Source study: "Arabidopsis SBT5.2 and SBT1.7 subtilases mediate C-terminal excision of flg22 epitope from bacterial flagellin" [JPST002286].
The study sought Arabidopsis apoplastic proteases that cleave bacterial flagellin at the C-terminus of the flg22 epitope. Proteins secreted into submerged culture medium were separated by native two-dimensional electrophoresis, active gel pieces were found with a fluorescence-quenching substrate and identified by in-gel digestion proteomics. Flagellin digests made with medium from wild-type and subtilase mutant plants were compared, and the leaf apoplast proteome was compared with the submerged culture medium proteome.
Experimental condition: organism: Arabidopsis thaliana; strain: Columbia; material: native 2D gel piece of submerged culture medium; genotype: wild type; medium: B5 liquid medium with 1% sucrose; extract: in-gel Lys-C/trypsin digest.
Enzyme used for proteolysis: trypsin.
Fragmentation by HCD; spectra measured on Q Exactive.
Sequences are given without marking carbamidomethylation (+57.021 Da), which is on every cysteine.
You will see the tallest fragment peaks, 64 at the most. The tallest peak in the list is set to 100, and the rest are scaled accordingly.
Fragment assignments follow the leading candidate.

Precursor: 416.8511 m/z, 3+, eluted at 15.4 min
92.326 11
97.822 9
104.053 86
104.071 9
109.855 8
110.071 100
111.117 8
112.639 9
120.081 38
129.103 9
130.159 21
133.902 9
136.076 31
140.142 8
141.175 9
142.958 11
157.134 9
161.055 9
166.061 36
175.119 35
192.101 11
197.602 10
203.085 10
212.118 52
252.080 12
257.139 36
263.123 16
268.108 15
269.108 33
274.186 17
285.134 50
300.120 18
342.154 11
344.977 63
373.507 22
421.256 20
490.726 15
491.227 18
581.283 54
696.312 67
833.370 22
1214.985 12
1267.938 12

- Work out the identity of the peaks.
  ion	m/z
y1 +R	175.119
y2 +V	274.186
y3 +F	421.256
y4 +C	581.283
y5 +D	696.312
y6 +H	833.370
y7(2+) +F	490.726
b2 +MH	269.108
internal HF-CO	257.139
internal HF	285.134
M immonium	104.053
H immonium	110.071
F immonium	120.081
y7(2+) iso1	491.227

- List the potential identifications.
  * MHFHDCFVR (confident, 99%)

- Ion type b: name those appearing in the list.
  b2.

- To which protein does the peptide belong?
  Peroxidase 30 (PER30, Q9LSY7, Arabidopsis thaliana), residues 66 to 74; it is shared, with other genes numbering 49.

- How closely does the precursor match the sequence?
  The theoretical m/z is 416.8515, which gives an error of -1.1 ppm.